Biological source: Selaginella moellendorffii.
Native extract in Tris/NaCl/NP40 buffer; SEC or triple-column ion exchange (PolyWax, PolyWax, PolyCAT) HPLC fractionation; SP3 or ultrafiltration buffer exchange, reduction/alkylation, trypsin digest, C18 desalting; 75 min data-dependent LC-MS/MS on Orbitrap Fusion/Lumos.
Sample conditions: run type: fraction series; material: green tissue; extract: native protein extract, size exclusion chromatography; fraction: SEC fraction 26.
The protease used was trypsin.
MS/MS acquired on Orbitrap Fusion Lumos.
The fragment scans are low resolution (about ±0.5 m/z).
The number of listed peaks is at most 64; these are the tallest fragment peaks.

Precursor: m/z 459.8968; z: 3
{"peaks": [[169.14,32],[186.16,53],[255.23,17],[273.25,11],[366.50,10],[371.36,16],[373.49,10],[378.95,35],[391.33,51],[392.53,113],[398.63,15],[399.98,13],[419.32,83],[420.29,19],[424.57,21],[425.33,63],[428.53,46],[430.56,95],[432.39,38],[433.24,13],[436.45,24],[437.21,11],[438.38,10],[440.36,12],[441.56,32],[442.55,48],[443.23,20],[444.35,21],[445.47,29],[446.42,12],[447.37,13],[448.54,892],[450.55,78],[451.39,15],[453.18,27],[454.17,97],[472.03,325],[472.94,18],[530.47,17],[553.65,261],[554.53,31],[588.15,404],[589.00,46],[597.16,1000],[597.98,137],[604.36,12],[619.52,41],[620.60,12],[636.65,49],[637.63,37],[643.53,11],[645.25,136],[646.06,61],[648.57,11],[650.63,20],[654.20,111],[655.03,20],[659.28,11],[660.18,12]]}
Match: ANSYSVHGSALGSK 99%
Calculated monoisotopic mass: 1376.6684 Da; Precursor error: +0.1 ppm; Bonds covered: 7 of 13; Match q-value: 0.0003; Neutral mass: 1376.669 Da
Assigned peaks:
* 619.52 = y7+
* 378.95 = y8++
* 428.53 = y9++
* 472.03 = y10++
* 553.65 = y11++
* 597.16 = y12++
* 654.20 = y13++
* 186.16 = b2+
* 169.14 = b2-NH3+
* 392.53 = y12-H2O+++ or y12-NH3+++
* 419.32 = y9-H2O++ or b4-NH3+
* 430.56 = y13-H2O+++ or y13-NH3+++
* 645.25 = y13-H2O++ or y13-NH3++
* 454.17 = parent-H2O+++
* 620.60 = y7+ 13C